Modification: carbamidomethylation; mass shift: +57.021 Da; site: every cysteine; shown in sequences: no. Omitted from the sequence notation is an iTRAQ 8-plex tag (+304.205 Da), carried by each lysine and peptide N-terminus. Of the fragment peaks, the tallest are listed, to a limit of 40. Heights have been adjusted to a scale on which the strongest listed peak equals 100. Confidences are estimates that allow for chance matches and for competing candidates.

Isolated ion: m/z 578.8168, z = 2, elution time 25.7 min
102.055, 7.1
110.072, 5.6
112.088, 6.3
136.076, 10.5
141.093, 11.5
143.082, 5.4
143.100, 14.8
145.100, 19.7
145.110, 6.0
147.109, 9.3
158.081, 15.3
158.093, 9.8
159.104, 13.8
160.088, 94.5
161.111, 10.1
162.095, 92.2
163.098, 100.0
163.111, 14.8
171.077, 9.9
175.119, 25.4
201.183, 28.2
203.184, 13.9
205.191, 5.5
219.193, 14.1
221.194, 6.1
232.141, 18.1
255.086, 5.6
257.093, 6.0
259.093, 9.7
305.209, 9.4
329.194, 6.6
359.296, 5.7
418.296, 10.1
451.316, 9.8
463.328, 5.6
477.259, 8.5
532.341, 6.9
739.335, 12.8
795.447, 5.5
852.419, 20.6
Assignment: INYTEGR [90%]
PTMs: only the fixed ones; Formula: C43[13C]7H81N14[15N]O16; Calculated monoisotopic mass: 1155.6191 Da; Precursor mass error: -0.0 ppm; Bond coverage: 4 of 6; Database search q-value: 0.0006; Organism: Homo sapiens
Peak assignments: {"102.055": "imm(E)", "112.088": "imm(R-NH3)", "136.076": "imm(Y)", "158.093": "y1-NH3", "175.119": "y1", "232.141": "y2", "418.296": "b1", "532.341": "b2", "739.335": "y6"}

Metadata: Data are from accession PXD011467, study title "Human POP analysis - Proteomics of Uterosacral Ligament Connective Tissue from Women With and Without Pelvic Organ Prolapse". organism=Homo sapiens. Conditions of this sample: material: uterosacral ligament connective tissue. The protease used was trypsin. The instrument was Q Exactive.